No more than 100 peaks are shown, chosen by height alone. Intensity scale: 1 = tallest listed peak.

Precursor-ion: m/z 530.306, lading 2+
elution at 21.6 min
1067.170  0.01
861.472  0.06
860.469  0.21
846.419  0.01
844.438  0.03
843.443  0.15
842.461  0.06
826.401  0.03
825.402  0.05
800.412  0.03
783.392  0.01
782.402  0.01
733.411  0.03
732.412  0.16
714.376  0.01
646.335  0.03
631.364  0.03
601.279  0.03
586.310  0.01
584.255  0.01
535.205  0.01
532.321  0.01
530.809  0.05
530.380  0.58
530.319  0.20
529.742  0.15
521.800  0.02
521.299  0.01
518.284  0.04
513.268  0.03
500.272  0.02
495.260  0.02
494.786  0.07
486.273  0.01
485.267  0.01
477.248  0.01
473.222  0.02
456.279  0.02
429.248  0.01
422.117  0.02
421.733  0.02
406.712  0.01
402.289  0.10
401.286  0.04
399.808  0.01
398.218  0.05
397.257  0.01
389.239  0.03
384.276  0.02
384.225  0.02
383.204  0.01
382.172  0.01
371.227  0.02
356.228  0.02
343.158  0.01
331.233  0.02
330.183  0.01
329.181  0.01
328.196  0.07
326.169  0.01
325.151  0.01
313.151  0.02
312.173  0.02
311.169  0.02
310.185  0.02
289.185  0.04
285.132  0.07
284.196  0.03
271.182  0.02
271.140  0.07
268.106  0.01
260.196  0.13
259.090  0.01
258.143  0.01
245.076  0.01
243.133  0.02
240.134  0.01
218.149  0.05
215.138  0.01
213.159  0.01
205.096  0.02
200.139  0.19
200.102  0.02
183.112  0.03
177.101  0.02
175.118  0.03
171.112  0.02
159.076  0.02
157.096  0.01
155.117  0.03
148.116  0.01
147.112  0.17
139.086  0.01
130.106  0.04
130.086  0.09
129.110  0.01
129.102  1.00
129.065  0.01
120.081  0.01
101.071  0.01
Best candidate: AKQTLEEIK
Confidence: 99%
PTMs: none
Chemical formula: C46H82N12O16
Intensity explained: 55%
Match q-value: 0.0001
Residues whose order the peaks leave open: none
Peaks accounted for:
mz,ion
101.071,imm(Q)
129.102,y1-H2O
130.086,y1-NH3
130.106,y1-H2O M+1
147.112,y1
148.116,y1 M+1
183.112,b2-NH3
200.139,b2
215.138,TL internal
243.133,LE internal
259.090,EE internal
260.196,y2
310.185,b3-H2O
311.169,b3-NH3
328.196,b3
371.227,y3-H2O
389.239,y3
421.733,y7-H2O^2
429.248,b4
473.222,TLEE internal
486.273,y8-NH3^2
494.786,y8^2
500.272,y4-H2O
518.284,y4
521.299,parent-H2O^2
631.364,y5
732.412,y6
733.411,y6 M+1
782.402,b7-H2O
783.392,b7-NH3
800.412,b7
842.461,y7-H2O
843.443,y7-NH3
860.469,y7
861.472,y7 M+1

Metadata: Species: Marchantia polymorpha. The peptides result from digestion with trypsin. The fragmentation method was HCD, and the measurements were made on Q Exactive Plus.